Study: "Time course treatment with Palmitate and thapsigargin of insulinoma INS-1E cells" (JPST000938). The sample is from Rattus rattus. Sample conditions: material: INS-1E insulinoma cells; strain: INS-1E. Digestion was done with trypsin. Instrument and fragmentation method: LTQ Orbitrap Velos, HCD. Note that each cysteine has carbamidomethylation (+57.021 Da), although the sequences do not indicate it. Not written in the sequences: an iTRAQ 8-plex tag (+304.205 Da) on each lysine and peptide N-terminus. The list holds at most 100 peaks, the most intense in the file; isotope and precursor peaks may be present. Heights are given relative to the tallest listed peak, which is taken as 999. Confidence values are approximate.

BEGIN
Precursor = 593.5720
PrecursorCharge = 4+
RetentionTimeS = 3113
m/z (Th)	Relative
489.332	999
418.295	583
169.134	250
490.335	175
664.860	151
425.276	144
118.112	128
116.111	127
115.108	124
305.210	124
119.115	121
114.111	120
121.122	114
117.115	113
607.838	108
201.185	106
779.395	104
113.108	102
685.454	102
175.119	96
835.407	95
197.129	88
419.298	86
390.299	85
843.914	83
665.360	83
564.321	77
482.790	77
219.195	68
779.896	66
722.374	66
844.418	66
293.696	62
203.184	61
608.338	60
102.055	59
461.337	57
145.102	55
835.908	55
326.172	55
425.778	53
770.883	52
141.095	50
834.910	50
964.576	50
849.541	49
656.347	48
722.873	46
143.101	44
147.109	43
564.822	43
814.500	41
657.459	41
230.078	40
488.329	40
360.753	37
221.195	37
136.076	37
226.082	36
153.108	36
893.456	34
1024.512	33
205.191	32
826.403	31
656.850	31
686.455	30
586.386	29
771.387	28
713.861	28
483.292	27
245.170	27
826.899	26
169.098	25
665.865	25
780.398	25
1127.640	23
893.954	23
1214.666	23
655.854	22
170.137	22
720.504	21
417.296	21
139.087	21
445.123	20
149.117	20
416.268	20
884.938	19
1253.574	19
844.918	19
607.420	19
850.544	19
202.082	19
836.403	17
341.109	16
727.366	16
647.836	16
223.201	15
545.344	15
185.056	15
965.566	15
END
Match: IAPVENDNSYDELKR, 0.99
Calculated monoisotopic mass: 2370.2641 Da; Bonds covered: 14 of 14; Protein: Proteasome activator complex subunit 4 (Psme4, A0A0G2KAX0); Location: 1628-1642; Precursor neutral mass: 2370.259 Da; Residues the ladder does not order: none
Fragment ions: {"489.332": "b2", "418.295": "b1", "169.134": "internal PV-28", "490.335": "b2 isotope", "664.860": "y8^2+", "425.276": "y4^2+", "118.112": "reporter ion", "116.111": "reporter ion", "115.108": "reporter ion", "305.210": "intact tag", "119.115": "reporter ion", "114.111": "reporter ion", "121.122": "reporter ion", "117.115": "reporter ion", "607.838": "y7^2+", "779.395": "y10^2+", "113.108": "reporter ion", "685.454": "b4", "175.119": "y1", "835.407": "y11-17^2+", "197.129": "internal PV", "419.298": "b1 isotope", "390.299": "a1", "843.914": "y11^2+", "665.360": "y8^2+ isotope", "564.321": "y6^2+", "482.790": "y5^2+", "779.896": "y10^2+ isotope", "722.374": "y9^2+", "844.418": "y11^2+ isotope", "608.338": "y7^2+ isotope", "102.055": "immonium E", "461.337": "a2", "835.908": "y11-17^2+ isotope", "326.172": "internal PVE", "425.778": "y4^2+ isotope", "770.883": "y10-17^2+", "834.910": "y11-18^2+", "964.576": "y5", "849.541": "y4", "656.347": "y8-17^2+", "722.873": "y9^2+ isotope", "564.822": "y6^2+ isotope", "814.500": "b5", "657.459": "a4", "230.078": "internal ND", "360.753": "y3^2+", "136.076": "immonium Y", "893.456": "y12^2+", "656.850": "y8-17^2+ isotope", "686.455": "b4 isotope", "586.386": "b3", "771.387": "y10-17^2+ isotope", "713.861": "y9-17^2+", "483.292": "y5^2+ isotope", "169.098": "internal AP", "665.865": "y8^2+ 2nd isotope", "780.398": "y10^2+ 2nd isotope", "1127.640": "y6", "893.954": "y12^2+ isotope", "1214.666": "y7", "655.854": "y8-18^2+", "170.137": "internal PV-28 isotope", "720.504": "y3", "416.268": "y4-18^2+", "884.938": "y12-17^2+", "844.918": "y11^2+ 2nd isotope", "607.420": "y2", "850.544": "y4 isotope", "202.082": "internal NS", "836.403": "y11-17^2+ 2nd isotope", "965.566": "y5 isotope"}